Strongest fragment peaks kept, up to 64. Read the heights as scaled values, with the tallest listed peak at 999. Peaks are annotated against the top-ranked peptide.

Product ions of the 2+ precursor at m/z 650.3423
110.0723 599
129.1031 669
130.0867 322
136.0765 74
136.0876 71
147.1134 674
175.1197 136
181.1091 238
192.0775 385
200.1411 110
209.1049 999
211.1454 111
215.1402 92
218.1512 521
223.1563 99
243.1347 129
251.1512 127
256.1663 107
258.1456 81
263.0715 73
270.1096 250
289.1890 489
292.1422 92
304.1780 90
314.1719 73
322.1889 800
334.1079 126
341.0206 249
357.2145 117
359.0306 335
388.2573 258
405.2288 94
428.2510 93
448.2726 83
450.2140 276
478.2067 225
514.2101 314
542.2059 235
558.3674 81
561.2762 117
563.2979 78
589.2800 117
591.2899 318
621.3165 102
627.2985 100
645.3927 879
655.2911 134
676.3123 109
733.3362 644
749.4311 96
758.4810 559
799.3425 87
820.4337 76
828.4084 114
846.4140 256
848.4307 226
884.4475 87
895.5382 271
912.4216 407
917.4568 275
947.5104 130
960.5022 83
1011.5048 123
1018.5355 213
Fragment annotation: 110.0723 H immonium | 129.1031 y1-18 | 130.0867 y1-17 | 147.1134 y1 | 200.1411 y2-18 | 218.1512 y2 | 258.1456 int(ISG) | 270.1096 b3-64 | 289.1890 y3 | 322.1889 int(AHI) | 334.1079 b3 | 357.2145 int(SGLV) | 388.2573 y4 | 448.2726 y9^2+ | 478.2067 b5-64 | 514.2101 a5 | 542.2059 b5 | 558.3674 y6 | 591.2899 b6-64 | 627.2985 a6 | 645.3927 y7 | 655.2911 b6 | 758.4810 y8 | 799.3425 b8 | 848.4307 b9-64 | 895.5382 y9 | 912.4216 b9 | 1011.5048 b10 | 1018.5355 b11-64
Interpretation: ADM(ox)AHISGLVAAK [0.99]
PTMs: oxidation on M3; Formula: C55H94N16O18S; Monoisotopic mass: 1298.6653 Da; Precursor mass error: +3.7 ppm; Explained intensity: 60%; Cleavages seen: 10 of 12; Protein: Serine hydroxymethyltransferase, mitochondrial (SHMT2, P34897); Protein positions: 250-262; Order taken from the database: A1-M3

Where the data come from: The sample analysed here came from Homo sapiens. Precursors were fragmented using HCD.